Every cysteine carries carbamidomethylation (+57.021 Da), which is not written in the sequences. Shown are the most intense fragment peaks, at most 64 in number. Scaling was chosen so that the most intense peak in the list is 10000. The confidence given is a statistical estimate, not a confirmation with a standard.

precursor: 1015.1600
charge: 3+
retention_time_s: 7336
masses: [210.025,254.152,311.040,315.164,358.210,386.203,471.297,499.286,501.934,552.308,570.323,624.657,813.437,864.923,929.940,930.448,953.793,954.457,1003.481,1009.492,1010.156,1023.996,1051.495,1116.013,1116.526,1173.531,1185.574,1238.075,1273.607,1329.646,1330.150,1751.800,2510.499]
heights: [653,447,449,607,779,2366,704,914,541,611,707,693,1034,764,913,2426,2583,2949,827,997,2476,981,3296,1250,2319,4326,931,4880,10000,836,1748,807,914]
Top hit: IASNIAKDEGWMAEHMLIMGVTRPCGR - 0.90
PTMs: only the fixed ones | Monoisotopic mass: 3042.4660 Da | Error: -2.6 ppm | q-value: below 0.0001 | From protein: Phosphoenolpyruvate carboxykinase [GTP] (pck-2, O02286) | Species: Caenorhabditis elegans | Order taken from the database: I1-N4, G10-W11, M12-R27
Marked peaks: 254.152 (b3-H2O), 315.164 (int. SNI), 358.210 (a4), 386.203 (b4), 499.286 (b5), 552.308 (b6-H2O), 570.323 (b6), 813.437 (b8), 929.940 (y16^2+), 1009.492 (precursor-NH3^3+), 1051.495 (y18^2+), 1116.013 (y19^2+), 1173.531 (y20^2+), 1185.574 (b11), 1329.646 (y23^2+), 1330.150 (y23^2+ isotope)

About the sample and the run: The biological material was derived from Caenorhabditis elegans. Sample details: material: whole worms; extract: tryptic digest of worm lysate. The digestion used trypsin. Recorded on Q Exactive.